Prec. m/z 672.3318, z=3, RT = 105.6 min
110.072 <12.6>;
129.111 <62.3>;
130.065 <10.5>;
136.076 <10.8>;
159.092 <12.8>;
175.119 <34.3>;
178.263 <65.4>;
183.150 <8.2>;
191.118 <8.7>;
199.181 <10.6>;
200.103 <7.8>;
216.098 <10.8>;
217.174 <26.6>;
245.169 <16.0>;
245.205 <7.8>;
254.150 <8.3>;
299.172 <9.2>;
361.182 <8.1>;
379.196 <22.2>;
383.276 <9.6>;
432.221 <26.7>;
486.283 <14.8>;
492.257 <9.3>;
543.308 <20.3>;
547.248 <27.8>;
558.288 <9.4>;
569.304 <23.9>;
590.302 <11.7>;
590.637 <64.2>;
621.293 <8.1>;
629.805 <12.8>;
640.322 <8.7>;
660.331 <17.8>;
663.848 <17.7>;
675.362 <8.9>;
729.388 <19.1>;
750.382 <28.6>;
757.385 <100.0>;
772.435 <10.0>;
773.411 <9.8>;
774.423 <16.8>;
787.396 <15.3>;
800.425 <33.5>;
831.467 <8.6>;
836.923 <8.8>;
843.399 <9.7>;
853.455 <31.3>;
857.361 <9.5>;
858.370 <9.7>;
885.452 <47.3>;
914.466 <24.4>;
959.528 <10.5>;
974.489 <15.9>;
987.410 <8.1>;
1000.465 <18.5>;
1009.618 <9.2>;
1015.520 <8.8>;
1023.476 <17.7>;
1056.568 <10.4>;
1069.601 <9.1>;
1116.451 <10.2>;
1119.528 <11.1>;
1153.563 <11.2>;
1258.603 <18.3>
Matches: {"RILC[Carbamidomethyl]WANTNEPLDAGER": 0.99}
Molecular formula: C85H135N27O28S | Monoisotopic mass: 2013.9691 Da | Bonds covered: 12 of 16 | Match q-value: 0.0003 | Species: Rhizobium etli
Fragment assignments: y(1) 175.119; y(3) 361.182; y(4) 432.221; y(5) 547.248; y(6) 660.331; y(7) 757.385; y(7)^2 379.196; y(9) 1000.465; b(3) 383.276; b(4) 543.308; b(5) 729.388; b(6) 800.425; b(7) 914.466; b(8) 1015.520; b(10) 1258.603; b(10)^2 629.805; b(10)-NH3^2 621.293; a(6) 772.435; Imm-W 159.092

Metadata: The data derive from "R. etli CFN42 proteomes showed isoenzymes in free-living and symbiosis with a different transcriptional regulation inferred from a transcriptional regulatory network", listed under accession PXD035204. Sample species: Rhizobium etli CFN 42. Conditions of this sample: strain: CFN42; material: free-living cells; setting: free-living culture; time: 6 h growth; medium: minimal medium with ammonium chloride and succinate. Protein digestion was performed with trypsin. Instrument: LTQ; fragmentation: HCD.